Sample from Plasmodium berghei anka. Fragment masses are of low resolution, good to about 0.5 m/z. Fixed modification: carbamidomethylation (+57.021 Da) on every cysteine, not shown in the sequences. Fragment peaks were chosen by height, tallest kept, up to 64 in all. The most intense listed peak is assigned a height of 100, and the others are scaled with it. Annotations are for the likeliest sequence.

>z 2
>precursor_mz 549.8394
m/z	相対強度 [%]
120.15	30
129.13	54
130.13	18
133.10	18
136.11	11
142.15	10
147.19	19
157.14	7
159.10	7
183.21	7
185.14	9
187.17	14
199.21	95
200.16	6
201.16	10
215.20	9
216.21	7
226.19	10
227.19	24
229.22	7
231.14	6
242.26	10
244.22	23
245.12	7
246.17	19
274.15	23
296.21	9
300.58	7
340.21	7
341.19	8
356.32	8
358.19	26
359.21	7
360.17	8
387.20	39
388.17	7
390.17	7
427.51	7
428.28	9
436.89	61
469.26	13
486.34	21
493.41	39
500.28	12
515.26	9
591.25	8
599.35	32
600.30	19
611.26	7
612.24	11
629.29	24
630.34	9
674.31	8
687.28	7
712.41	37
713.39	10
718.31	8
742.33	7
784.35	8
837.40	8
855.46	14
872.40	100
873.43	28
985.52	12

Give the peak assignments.
147.19 y1 +K, 244.22 y2 +P, 358.19 y3 +N, 486.34 y4 +K, 599.35 y5 +L, 712.41 y6 +L, 872.40 y7 +C, 436.89 y7 2+, 985.52 y8 +I, 493.41 y8 2+, 227.19 b2 +II, 387.20 b3 +C, 500.28 b4 +L, 855.46 b7 +LKN, 129.13 y1-H2O, 226.19 y2-H2O, 340.21 y3-H2O, 341.19 y3-NH3, 469.26 y4-NH3, 837.40 b7-H2O, 199.21 a2, 388.17 b3 iso1, 713.39 y6 iso1, 873.43 y7 iso1

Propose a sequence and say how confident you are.
IICLLKNPK
How sure: 0.99